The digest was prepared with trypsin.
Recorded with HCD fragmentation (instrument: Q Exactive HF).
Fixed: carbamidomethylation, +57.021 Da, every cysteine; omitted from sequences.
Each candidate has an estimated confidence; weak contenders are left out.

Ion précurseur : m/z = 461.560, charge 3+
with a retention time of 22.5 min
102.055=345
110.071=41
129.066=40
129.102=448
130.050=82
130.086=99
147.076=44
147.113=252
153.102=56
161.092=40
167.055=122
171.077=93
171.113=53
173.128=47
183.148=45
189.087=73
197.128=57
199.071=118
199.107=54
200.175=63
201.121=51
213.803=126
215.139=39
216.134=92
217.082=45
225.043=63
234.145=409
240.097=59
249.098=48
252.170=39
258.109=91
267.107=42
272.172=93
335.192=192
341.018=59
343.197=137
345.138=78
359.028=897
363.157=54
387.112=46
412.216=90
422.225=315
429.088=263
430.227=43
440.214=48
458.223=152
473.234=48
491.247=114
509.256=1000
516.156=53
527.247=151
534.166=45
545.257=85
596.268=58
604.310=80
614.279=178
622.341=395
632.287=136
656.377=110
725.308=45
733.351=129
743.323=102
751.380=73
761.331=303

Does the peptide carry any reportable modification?
None to report.

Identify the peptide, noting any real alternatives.
- KVDDSSELSSTSK 99%

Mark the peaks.
y5 509.256 | y1-H2O 129.102 | y2 234.145 | y6 622.341 | Imm-E 102.055 | y4 422.225 | b7 761.331 | y1 147.113 | y3 335.192 | b6-H2O 614.279 | b4 458.223 | b5-H2O 527.247 | b3 343.197 | b6 632.287 | SE-H2O internal 199.071 | y5-H2O 491.247 | b7-H2O 743.323 | y1-NH3 130.086 | ST-H2O internal 171.077 | y2-H2O 216.134 | b5 545.257 | y7 751.380 | ST internal 189.087 | a2 200.175 | LS internal 201.121 | b4-H2O 440.214 | LS-CO internal 173.128 | SE internal 217.082 | a4 430.227 | ST-CO internal 161.092